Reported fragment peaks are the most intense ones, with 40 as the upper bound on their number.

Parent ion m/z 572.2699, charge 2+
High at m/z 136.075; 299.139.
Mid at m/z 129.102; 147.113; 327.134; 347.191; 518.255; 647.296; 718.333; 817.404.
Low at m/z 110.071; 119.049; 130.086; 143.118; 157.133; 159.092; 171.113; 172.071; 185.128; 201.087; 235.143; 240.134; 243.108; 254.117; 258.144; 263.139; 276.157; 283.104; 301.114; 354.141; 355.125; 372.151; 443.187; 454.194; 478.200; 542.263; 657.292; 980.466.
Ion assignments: 136.075 [imm(Y)] | 299.139 [a2] | 718.333 [y7] | 817.404 [y8] | 327.134 [b2] | 647.296 [y6] | 518.255 [y5] | 129.102 [y1-H2O] | 347.191 [y3] | 147.113 [y1] | 143.118 [VA-CO internal] | 235.143 [YV-CO internal] | 372.151 [AEGN internal] | 201.087 [AE internal] | 283.104 [EGN-H2O internal] | 276.157 [y2] | 171.113 [VA internal] | 130.086 [y1-NH3] | 258.144 [y2-H2O] | 301.114 [EGN internal] | 980.466 [y9] | 243.108 [GNA internal] | 172.071 [GN internal] | 263.139 [YV internal]
Hits:
1. YYVAEGNAEK	very strong, 99%
Modifications: none
Molecular formula: C51H74N12O18
Monoisotopic mass: 1142.5244 Da
Observed mass: 1142.525 Da

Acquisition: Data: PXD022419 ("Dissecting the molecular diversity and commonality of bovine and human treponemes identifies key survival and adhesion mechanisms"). Sample details: material: cell pellet. Protein digestion was performed with trypsin. Instrument = Q Exactive.